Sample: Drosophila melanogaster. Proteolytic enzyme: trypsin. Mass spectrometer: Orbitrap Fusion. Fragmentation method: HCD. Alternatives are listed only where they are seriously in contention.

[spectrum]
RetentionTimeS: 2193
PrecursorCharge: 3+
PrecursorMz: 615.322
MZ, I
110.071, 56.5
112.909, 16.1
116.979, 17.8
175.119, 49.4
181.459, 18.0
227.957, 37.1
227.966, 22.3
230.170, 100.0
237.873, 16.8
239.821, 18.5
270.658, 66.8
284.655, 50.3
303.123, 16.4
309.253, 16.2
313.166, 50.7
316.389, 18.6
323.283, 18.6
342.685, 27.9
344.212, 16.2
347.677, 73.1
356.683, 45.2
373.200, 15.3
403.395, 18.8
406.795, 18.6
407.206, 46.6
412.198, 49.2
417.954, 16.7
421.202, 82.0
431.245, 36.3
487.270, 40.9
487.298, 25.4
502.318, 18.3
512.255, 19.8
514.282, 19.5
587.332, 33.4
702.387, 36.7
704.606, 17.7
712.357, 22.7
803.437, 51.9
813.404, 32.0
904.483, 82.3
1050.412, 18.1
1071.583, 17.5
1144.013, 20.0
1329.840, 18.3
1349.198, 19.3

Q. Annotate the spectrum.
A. imm(H) 110.071, y1 175.119, cleaved tag 230.170, b3^2+ 284.655, b4^2+ 313.166, b1 344.212, b5-H2O^2+ 347.677, b5^2+ 356.683, b6-H2O^2+ 412.198, b6^2+ 421.202, b2 431.245, y4 487.298, b8-H2O^2+ 512.255, y6 702.387, b5 712.357, y7 803.437, y8 904.483

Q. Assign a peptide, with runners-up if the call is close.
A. (tmt)-NSHGSEVTTSQLQAR
Reliability: 99%

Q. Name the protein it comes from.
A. Large ribosomal subunit protein mL37 (CG6547-RA, B3DNM7), residues 293 to 307 (other genes whose proteins hold it: 1).

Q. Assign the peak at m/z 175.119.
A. The peak at m/z 175.119 is the ion y1, which here means the last residue (R), charge 1+.

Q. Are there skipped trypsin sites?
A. None.